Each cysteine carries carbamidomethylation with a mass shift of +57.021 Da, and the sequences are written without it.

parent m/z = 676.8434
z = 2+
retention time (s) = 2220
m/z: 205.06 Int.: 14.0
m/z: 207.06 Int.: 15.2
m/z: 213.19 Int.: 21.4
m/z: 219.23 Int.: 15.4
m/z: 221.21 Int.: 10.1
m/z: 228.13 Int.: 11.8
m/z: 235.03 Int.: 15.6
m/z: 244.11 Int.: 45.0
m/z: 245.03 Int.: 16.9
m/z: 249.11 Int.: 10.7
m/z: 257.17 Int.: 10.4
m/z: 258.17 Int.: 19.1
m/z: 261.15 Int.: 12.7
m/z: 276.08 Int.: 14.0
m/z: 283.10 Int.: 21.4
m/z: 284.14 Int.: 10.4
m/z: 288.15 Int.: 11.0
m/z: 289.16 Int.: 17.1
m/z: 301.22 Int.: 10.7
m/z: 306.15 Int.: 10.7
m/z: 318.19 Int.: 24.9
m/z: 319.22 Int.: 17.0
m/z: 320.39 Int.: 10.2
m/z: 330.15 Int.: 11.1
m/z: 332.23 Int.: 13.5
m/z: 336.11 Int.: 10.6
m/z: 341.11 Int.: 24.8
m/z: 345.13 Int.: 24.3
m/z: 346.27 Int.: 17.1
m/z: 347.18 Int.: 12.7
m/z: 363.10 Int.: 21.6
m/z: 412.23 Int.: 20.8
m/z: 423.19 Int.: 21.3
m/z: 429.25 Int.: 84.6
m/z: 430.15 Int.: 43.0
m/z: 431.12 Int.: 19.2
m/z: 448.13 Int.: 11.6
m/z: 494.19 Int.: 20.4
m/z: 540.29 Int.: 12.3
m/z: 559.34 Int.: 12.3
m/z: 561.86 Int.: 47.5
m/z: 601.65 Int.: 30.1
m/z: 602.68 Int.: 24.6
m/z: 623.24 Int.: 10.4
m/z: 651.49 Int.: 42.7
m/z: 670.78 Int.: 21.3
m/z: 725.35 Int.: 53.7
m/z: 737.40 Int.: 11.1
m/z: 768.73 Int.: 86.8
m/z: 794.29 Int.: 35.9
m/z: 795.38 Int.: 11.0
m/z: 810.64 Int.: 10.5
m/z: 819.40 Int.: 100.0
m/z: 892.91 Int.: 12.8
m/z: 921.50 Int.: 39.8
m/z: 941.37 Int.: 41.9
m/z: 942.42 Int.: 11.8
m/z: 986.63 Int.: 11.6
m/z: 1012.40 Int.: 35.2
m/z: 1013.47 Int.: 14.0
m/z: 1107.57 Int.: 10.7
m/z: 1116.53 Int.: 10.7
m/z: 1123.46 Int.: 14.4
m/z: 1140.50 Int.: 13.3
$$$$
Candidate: LVQAFGNEAFEK, 90%
Modifications: none | Chemical formula: C62H93N15O19 | Calculated monoisotopic mass: 1351.6772 Da | Error: -3.7 ppm | Bonds covered: 9 of 11 | Species: Bacillus subtilis | Observed mass: 1351.672 Da
Fragment matches:
| m/z | ion |
|---|---|
| 276.08 | y2 |
| 423.19 | y3 |
| 494.19 | y4 |
| 623.24 | y5 |
| 737.40 | y6 |
| 794.29 | y7 |
| 941.37 | y8 |
| 1012.40 | y9 |
| 1140.50 | y10 |
| 213.19 | b2 |
| 341.11 | b3 |
| 412.23 | b4 |
| 559.34 | b5 |
| 1123.46 | y10-NH3 |
| 795.38 | y7 isotope |
| 942.42 | y8 isotope |
| 1013.47 | y9 isotope |

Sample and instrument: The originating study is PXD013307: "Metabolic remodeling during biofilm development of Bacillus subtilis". Species of origin: Bacillus subtilis subsp. subtilis NCIB 3610 = ATCC 6051 = DSM 10. The sample: strain: NCIB 3610; material: pellicle biofilm cells; time: 32 h. The proteins were cleaved with trypsin. The experiment used HCD for fragmentation. Low-resolution MS/MS; allow 0.5 m/z on fragment masses.